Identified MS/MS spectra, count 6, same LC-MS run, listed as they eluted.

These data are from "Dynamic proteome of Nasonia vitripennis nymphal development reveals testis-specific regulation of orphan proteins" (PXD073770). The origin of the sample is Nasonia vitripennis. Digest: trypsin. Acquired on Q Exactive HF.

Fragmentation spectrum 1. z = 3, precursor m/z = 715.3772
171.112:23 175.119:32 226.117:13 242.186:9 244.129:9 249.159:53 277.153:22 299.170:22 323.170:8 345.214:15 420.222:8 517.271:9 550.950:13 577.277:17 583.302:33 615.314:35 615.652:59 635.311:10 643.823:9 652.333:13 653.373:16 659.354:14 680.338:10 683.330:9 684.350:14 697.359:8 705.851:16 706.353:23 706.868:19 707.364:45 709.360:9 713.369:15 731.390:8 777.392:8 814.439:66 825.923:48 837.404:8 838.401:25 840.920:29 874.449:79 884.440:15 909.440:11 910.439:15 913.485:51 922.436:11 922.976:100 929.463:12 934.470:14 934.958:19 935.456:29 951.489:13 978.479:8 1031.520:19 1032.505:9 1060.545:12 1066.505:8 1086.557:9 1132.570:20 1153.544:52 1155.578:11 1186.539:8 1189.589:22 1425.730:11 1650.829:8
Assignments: 175.119 y1 +R, 814.439 y7, 929.463 y8 +D, 1425.730 y13, 713.369 y13^2, 777.392 y15^2 +GA, 1650.829 y16 +P, 825.923 y16^2, 874.449 y17^2 +P, 922.976 y18^2 +P, 615.652 y18^3, 171.112 b2 +VA, 299.170 b3 +Q, 1086.557 b12, 709.360 prec-17^3, 226.117 int PGA, 323.170 int QPP, 420.222 int QPPP, 517.271 int PPPGAP
Rank 1: VAQPPPGAPSSPKDPSNELVR with an M+1 precursor
Confidence: 99%

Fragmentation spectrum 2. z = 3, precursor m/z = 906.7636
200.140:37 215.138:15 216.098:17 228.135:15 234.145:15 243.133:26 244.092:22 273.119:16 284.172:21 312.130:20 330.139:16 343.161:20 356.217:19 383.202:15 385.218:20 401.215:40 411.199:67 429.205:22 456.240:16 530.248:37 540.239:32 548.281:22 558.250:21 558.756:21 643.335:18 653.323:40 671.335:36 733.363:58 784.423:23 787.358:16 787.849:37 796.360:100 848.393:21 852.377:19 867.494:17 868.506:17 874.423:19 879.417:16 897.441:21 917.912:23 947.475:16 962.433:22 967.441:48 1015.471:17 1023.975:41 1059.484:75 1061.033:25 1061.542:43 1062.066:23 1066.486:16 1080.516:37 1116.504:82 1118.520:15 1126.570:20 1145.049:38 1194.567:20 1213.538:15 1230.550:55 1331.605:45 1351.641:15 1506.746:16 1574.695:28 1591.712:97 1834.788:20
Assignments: 284.172 y2 +HK, 385.218 y3 +T, 548.281 y4 +Y, 733.363 y6 +GQ, 848.393 y7 +D, 962.433 y9 +GG, 1059.484 y10 +P, 530.248 y10^2, 1116.504 y11 +G, 558.756 y11^2, 1230.550 y12 +N, 1331.605 y13 +T, 1591.712 y15 +PY, 796.360 y15^2, 1834.788 y17 +NE, 917.912 y17^2, 967.441 y18^2 +V, 1023.975 y19^2 +I, 1080.516 y20^2 +I, 1145.049 y21^2 +E, 1194.567 y22^2 +V, 273.119 b4, 330.139 b5 +G, 429.205 b6 +V, 558.250 b7 +E, 671.335 b8 +I, 784.423 b9 +I, 1126.570 b12 +VNE, 1213.538 y12-17, 1574.695 y15-17, 787.358 y15-18^2, 787.849 y15-17^2, 852.377 y16-17^2, 1015.471 y19-17^2, 312.130 b5-18, 411.199 b6-18, 540.239 b7-18, 653.323 b8-18, 401.215 a6, 215.138 int EI-28, 216.098 int TN, 243.133 int EI, 244.092 int NE, 343.161 int VNE, 356.217 int EII
Rank 1: GAGSGVEIIVNEPYTNGPGGDGQYTHK with an M+1 precursor
Confidence: 99%

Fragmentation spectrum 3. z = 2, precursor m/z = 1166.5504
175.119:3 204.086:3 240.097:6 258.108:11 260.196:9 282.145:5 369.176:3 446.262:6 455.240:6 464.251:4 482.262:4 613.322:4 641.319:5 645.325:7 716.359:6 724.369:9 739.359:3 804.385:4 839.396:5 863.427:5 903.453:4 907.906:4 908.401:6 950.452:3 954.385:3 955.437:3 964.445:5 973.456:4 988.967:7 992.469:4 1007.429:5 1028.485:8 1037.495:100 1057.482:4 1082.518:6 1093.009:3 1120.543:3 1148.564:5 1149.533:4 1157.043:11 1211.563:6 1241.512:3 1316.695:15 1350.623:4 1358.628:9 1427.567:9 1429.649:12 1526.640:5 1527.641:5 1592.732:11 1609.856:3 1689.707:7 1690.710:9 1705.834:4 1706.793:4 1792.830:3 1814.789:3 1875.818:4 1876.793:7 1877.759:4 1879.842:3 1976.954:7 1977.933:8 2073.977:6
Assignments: 260.196 y2 +IK, 446.262 y4 +GE, 724.369 y6 +FM, 839.396 y7 +D, 1082.518 y9 +KD, 1211.563 y10 +E, 1358.628 y11 +F, 1429.649 y12 +A, 1592.732 y13 +Y, 1705.834 y14 +L, 1792.830 y15 +S, 1976.954 y17 +PS, 988.967 y17^2, 2073.977 y18 +P, 1037.495 y18^2, 258.108 b2 +EQ, 739.359 b7, 973.456 b9 +YA, 1120.543 b10 +F, 1093.009 b19^2, 1028.485 y18-18^2, 240.097 b2-18, 955.437 b9-18, 1157.043 prec-18^2, 282.145 int PPS, 369.176 int PPSS, 482.262 int PPSSL, 645.325 int PPSSLY
Rank 1: EQPPSSLYAFEKDDFMGEIK with an M+1 precursor
Confidence: 99%

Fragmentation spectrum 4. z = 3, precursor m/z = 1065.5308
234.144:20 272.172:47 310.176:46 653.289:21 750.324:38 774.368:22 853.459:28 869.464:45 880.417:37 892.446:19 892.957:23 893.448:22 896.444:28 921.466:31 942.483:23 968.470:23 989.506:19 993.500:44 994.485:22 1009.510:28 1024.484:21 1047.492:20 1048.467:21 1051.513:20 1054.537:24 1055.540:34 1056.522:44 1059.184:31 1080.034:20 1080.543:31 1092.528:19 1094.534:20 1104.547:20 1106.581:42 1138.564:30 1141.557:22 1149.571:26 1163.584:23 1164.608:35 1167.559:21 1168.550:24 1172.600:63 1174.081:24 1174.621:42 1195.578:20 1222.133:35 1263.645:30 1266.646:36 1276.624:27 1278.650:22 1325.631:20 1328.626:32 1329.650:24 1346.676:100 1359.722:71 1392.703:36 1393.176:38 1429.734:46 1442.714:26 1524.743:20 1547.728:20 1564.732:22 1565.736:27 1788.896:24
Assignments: 310.176 y2 +YK, 896.444 y8, 1009.510 y9 +L, 1138.564 y10 +E, 1547.728 y14, 774.368 y14^2, 1788.896 y16 +LQ, 1080.034 y19^2 +LEQ, 1172.600 y21^2 +GK, 1222.133 y22^2 +V, 1278.650 y23^2 +L, 750.324 b6, 1276.624 b11, 1092.528 b19^2, 1263.645 b23^2, 1442.714 y13-18, 1163.584 y21-18^2, 893.448 b16-18^2, 1059.184 prec-17^3, 1080.543 y19^2 13C
Rank 1: SEYEQLVGKLEQLQSANHELSAAEEVYK with an M+2 precursor
Confidence: 90%

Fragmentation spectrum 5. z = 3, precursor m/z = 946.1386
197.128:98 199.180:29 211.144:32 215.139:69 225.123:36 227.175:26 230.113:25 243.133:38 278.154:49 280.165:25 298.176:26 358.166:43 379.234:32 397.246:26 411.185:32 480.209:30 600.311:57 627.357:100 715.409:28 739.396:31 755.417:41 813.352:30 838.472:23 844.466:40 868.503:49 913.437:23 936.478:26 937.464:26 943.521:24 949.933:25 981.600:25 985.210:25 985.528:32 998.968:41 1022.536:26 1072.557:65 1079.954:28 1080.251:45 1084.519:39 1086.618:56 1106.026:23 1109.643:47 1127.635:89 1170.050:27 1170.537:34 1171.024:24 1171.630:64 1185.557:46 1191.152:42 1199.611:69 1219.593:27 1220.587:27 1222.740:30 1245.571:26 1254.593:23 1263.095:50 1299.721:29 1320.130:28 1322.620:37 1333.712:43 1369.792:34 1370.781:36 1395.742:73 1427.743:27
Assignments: 278.154 y2 +MK, 480.209 y4 +SD, 813.352 y6 +FW, 1084.519 y9 +GTI, 1185.557 y10 +T, 1322.620 y11 +H, 998.968 y18^2, 1170.050 y21^2 +ENV, 1219.593 y22^2 +V, 1263.095 y23^2 +S, 197.128 b2 +VP, 397.246 b4 +IS, 739.396 b7 +VEN, 838.472 b8 +V, 1254.593 y23-17^2, 379.234 b4-18, 280.165 int PIS-18, 298.176 int PIS
Rank 1: VPISVENVVATASNMHTGTIFWSDMK with an M+2 precursor
Confidence: 90%

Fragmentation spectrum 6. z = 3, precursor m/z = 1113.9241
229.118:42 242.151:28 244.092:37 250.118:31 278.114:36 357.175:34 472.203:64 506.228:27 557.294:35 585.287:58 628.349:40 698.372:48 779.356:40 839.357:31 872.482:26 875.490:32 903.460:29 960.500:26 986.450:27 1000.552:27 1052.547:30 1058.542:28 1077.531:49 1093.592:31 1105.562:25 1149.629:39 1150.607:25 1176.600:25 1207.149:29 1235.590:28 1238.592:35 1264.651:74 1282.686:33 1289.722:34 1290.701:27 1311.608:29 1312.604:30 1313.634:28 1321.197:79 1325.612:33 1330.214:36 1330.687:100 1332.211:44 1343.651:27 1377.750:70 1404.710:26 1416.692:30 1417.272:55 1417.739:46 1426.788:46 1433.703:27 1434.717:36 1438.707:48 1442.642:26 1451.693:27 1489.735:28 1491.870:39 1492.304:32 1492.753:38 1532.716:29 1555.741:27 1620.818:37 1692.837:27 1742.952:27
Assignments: 875.490 y7, 1077.531 y9 +SD, 1176.600 y10 +V, 1404.710 y12 +DI, 1742.952 y15 +PIK, 1149.629 y20^2, 1207.149 y21^2 +D, 1264.651 y22^2 +D, 1321.197 y23^2 +L, 1377.750 y24^2 +L, 229.118 b2 +DL, 357.175 b3 +Q, 472.203 b4 +D, 585.287 b5 +L, 698.372 b6 +L, 1417.739 b25^2, 1451.693 b13-17, 557.294 a5
Rank 1: DLQDLLLDDLADQKPIKDIVSDLKEMAQR with an M+1 precursor
Confidence: 99%